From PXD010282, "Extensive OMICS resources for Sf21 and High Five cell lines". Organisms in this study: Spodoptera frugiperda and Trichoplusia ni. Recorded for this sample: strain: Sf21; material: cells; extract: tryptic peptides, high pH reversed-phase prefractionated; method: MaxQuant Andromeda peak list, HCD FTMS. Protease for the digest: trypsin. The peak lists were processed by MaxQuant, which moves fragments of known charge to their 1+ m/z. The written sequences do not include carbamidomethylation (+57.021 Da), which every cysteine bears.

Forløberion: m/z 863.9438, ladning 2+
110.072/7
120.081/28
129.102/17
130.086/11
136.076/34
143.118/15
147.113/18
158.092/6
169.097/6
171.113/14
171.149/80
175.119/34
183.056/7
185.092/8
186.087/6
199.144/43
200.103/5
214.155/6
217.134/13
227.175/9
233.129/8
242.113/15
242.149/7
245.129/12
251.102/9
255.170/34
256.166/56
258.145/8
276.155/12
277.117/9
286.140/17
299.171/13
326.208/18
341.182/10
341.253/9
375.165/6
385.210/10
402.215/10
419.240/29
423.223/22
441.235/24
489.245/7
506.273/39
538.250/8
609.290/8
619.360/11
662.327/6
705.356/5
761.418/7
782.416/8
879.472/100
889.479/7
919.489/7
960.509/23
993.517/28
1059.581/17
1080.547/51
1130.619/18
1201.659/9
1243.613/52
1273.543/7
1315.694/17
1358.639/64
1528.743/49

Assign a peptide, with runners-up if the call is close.
VVGLDYSNPYLSPFR - 99%

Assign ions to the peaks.
175.119 y1 +R, 419.240 y3 +PF, 506.273 y4 +S, 619.360 y5 +L, 782.416 y6 +Y, 879.472 y7 +P, 993.517 y8 +N, 1080.547 y9 +S, 1243.613 y10 +Y, 1358.639 y11 +D, 1528.743 y13 +GL, 199.144 b2 +VV, 256.166 b3 +G, 158.092 y1-17, 402.215 y3-17, 489.245 y4-17, 171.149 a2, 143.118 internal-GL-28, 171.113 internal-GL, 185.092 internal-SP, 217.134 internal-PF-28, 245.129 internal-PF, 251.102 internal-YS, 286.140 internal-GLD, 375.165 internal-NPY, 385.210 internal-VGLD, 705.356 internal-PYLSPF, 120.081 immonium F, 136.076 immonium Y

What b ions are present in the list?
b2 and b3.